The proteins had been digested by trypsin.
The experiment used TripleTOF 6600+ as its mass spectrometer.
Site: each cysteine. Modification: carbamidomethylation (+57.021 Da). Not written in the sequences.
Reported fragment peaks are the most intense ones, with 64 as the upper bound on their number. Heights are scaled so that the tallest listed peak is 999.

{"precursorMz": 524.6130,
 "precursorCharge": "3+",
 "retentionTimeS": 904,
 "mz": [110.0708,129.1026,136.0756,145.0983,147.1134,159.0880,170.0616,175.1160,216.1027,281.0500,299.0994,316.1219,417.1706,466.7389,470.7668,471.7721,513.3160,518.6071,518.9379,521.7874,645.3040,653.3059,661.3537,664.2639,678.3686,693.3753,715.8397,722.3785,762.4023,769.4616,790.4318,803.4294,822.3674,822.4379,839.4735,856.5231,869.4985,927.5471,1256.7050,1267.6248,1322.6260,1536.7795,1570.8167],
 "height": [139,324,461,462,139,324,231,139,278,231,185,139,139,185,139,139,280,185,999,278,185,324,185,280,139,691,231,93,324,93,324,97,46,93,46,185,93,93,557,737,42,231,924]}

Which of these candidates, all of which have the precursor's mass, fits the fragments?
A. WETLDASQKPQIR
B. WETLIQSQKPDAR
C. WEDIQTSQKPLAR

Candidate A. Count of matched b and y ions: 8 for A, 5 for B and 3 for C.

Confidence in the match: near certain
Identified fragments: 175.1160 y1, 417.1706 b3, 513.3160 y4, 518.6071 precursor-H2O 3+, 518.9379 precursor-NH3 3+, 521.7874 y9 2+, 693.3753 y12 2+, 769.4616 y6, 839.4735 y7-NH3, 927.5471 y8, 1256.7050 y11